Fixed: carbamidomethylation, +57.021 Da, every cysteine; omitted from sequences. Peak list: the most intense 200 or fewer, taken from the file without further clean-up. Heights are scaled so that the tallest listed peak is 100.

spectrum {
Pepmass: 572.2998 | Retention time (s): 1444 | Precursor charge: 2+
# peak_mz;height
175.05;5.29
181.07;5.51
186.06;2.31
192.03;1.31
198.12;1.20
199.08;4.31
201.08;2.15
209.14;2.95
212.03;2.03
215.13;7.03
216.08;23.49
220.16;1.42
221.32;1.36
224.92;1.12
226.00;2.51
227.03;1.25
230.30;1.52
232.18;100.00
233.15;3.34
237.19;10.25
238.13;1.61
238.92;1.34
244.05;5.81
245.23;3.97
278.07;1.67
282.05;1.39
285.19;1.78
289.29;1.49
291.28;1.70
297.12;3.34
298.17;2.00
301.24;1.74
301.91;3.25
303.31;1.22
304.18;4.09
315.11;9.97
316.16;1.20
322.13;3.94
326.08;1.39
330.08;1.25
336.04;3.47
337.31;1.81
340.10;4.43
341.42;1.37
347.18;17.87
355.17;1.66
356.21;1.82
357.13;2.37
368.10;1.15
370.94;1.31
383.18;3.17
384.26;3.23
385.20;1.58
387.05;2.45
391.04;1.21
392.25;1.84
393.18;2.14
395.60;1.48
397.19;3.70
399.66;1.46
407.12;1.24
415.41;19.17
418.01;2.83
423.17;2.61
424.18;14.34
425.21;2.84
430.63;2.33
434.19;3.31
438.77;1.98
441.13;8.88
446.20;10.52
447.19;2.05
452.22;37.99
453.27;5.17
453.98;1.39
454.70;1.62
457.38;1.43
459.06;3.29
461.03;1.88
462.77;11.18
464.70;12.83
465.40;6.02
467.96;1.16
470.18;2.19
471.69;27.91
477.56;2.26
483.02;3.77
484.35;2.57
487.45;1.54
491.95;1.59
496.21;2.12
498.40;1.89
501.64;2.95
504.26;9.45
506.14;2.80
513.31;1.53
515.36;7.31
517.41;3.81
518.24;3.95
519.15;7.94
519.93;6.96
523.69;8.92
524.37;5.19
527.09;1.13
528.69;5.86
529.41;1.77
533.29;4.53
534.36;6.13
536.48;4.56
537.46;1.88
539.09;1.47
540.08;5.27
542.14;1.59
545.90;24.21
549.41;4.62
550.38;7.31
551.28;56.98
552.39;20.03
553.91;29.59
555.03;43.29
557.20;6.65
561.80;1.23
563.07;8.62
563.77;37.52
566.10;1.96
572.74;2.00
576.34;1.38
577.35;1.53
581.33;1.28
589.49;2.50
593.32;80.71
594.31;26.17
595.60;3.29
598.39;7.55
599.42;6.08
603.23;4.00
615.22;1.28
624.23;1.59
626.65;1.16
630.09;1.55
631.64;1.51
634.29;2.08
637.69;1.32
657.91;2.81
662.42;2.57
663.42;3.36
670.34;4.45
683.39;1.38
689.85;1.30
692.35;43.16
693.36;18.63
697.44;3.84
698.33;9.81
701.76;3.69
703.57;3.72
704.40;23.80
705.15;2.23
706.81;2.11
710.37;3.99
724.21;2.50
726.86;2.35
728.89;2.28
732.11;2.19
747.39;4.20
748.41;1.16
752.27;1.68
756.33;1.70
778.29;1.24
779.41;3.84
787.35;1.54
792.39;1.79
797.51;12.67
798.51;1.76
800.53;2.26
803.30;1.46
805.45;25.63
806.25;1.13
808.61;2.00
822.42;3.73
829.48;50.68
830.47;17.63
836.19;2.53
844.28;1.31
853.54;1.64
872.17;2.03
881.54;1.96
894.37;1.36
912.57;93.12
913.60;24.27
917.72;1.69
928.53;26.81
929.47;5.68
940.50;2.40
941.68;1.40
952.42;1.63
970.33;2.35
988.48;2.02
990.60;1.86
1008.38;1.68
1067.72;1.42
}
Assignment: SQVHVFVDGR 0.99
Modified residues: none
Molecular formula: C50H78N16O15
Calculated mass: 1142.5833 Da
Error: +1.6 ppm
Intensity explained: 57%
Backbone bonds with an ion: 8 of 9
Protein match: Cysteine desulfurase (sufC, U1FFP1)
Protein positions: 217-226
Observed mass: 1142.585 Da
Annotated peaks: y1 at 175.05; b2-17 at 199.08; y2-17 at 215.13; b2 at 216.08; y2 at 232.18; b3 at 315.11; y3 at 347.18; y7^2 at 415.41; a4 at 424.18; b4-18 at 434.19; y4 at 446.20; y4 M+1 at 447.19; b4 at 452.22; b4 M+1 at 453.27; y8^2 at 464.70; b5-18 at 533.29; b5-17 at 534.36; b5 at 551.28; b5 M+1 at 552.39; parent-18^2 at 563.77; y5 at 593.32; y5 M+1 at 594.31; y6 at 692.35; y6 M+1 at 693.36; b6 at 698.33; b7-18 at 779.41; b7 at 797.51; b7 M+1 at 798.51; y7 at 829.48; y7 M+1 at 830.47; b8 at 912.57; b8 M+1 at 913.60; y8 at 928.53; y8 M+1 at 929.47

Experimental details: Source species: Cutibacterium granulosum DSM 20700. Proteins were proteolysed with trypsin. Acquired on Orbitrap Fusion Lumos with CID. Fragments were measured at unit resolution, so match them within 0.5 m/z.